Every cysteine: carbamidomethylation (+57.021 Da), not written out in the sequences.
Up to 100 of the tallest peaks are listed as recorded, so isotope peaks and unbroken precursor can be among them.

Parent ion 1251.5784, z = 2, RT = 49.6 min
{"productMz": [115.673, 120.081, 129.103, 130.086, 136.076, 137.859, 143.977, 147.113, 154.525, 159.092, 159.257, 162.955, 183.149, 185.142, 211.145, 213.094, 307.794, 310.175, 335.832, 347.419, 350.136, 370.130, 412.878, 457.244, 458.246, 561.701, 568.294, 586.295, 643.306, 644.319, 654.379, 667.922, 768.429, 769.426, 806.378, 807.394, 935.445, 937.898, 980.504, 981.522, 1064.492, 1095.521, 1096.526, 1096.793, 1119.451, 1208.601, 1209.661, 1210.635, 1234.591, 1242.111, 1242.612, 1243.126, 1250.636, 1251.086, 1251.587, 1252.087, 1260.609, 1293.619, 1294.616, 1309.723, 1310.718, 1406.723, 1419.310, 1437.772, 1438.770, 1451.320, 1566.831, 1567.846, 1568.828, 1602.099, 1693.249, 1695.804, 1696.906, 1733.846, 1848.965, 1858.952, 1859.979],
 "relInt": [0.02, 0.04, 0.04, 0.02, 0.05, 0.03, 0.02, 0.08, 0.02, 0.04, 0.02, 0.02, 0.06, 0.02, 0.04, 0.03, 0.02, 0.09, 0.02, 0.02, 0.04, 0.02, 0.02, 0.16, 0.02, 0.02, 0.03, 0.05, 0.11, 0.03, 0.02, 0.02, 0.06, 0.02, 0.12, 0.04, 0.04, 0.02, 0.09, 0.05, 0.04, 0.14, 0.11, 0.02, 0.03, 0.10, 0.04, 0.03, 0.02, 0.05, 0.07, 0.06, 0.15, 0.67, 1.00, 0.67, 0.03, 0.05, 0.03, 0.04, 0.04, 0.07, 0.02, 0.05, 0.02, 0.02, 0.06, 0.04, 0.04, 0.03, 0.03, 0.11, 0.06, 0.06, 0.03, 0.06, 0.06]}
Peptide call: PIWTRNPDDITQEEYGEFYK at M+1 (85%) / PIWTRNPDDITQ(deam)EEYGEFYK (5%)
PTMs: none | Calculated mass: 2500.1547 Da | Share of listed intensity explained: 68% | Bond coverage: 12 of 19 | Species: Homo sapiens
Peaks accounted for for the leading candidate: 120.081 = imm(F); 129.103 = y1-H2O; 130.086 = y1-NH3; 136.076 = imm(Y); 147.113 = y1; 159.092 = imm(W); 183.149 = a2; 211.145 = b2; 310.175 = y2; 350.136 = int(EYG); 457.244 = y3; 458.246 = y3 iso1; 586.295 = y4; 643.306 = y5; 654.379 = b5; 768.429 = b6; 769.426 = b6 iso1; 806.378 = y6; 980.504 = b8; 1095.521 = b9; 1096.526 = b9 iso1; 1208.601 = b10; 1251.086 = precursor 2+; 1251.587 = precursor 2+ iso1; 1252.087 = precursor 2+ iso2; 1695.804 = b14

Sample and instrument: The material is from Homo sapiens. Enzyme: trypsin. Fragmentation method: HCD.